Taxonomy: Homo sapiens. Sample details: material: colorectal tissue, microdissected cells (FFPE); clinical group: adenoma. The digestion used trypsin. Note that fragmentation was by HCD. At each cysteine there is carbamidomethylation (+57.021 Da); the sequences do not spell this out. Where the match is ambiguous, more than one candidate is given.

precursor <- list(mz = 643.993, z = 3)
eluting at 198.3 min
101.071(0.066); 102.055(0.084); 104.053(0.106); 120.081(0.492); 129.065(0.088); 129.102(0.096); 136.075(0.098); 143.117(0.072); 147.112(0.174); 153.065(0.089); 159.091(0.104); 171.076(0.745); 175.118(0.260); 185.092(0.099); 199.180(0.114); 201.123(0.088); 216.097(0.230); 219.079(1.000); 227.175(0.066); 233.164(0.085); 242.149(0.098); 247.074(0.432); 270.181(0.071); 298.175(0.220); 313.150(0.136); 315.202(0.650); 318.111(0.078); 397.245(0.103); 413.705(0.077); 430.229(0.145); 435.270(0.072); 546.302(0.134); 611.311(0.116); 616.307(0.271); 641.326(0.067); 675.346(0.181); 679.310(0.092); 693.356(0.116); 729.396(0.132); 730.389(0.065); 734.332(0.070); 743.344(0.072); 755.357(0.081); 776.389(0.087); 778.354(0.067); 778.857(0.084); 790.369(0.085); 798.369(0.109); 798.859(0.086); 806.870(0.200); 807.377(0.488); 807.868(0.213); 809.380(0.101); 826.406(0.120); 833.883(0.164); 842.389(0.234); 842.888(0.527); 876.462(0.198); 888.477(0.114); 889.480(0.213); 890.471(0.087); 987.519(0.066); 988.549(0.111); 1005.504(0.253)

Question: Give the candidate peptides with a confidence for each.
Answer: TNPSQLNAVEFLWDPAK, probability 99%

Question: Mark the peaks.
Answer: 101.07 Q immonium | 102.06 E immonium | 120.08 F immonium | 129.10 y1-H2O | 147.11 y1 | 159.09 W immonium | 201.12 y2-NH3 | 216.10 b2 | 298.18 y3-NH3 | 313.15 b3 | 315.20 y3 | 430.23 y4 | 611.31 internal PSQLNA | 616.31 y5 | 641.33 b6 | 693.36 y12-NH3 2+ | 729.40 y6 | 755.36 b7 | 809.38 b8-NH3 | 826.41 b8 | 876.46 y7 | 1005.50 y8

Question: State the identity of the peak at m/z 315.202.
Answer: The ion at m/z 315.202 is y3, corresponding to the last 3 residues (PAK), charge 1+.

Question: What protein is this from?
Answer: Upstream-binding protein 1 (UBP1, Q9NZI7), residues 162 to 178.

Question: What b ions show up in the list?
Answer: b2, b3, b6, b7 and b8.